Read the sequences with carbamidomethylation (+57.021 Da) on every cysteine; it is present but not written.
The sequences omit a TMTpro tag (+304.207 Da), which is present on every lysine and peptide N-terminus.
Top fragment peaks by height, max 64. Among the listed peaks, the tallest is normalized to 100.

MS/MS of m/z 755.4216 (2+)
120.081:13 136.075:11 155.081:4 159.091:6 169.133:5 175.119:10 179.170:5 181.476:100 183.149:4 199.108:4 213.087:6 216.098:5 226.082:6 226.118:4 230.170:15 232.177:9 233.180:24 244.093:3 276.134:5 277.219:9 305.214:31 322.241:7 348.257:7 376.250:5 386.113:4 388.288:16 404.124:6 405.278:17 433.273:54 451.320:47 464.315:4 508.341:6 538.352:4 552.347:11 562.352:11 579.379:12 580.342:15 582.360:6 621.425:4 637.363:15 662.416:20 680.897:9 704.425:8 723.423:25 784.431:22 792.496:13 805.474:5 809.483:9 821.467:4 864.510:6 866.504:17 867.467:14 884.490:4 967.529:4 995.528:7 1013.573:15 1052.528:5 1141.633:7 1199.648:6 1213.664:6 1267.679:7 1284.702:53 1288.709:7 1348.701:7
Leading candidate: QFGFM[Oxidation]QK
Confidence: confident
Could also be: none
Modified residues: oxidation on M5; Monoisotopic mass: 1508.8307 Da; Bond coverage: 6 of 6; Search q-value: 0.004; Neutral mass: 1508.829 Da
Identified fragments:
120.081  immonium F
305.214  whole tag
405.278  a1
433.273  b1
451.320  y1
552.347  a2
562.352  y2-NH3
579.379  y2
580.342  b2
637.363  b3
662.416  y3-CH4SO
723.423  parent-CH4SO 2+
784.431  b4
809.483  y4-CH4SO
866.504  y5-CH4SO
867.467  b5-CH4SO
995.528  b6-CH4SO
1013.573  y6-CH4SO

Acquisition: Species listed for the study: Homo sapiens and Mus musculus. The study tests whether the enzyme PCMT1 forms the C-terminal cyclic imide degron recognised by cereblon (CRBN), and how PCMT1 and CRBN regulate substrates such as GLUL and PPA1. The deposited runs are high-pH fractions of one TMT-multiplexed proteome of hippocampus from wild-type and Crbn knockout mice, with 4 mice per genotype. Recorded for this sample: run type: fraction series; material: hippocampus; tmt channels: wild type and Crbn knockout mice (4 each); fraction: 4. The sample was digested using trypsin. Mass spectrometer: Orbitrap Eclipse. Fragmentation method: HCD.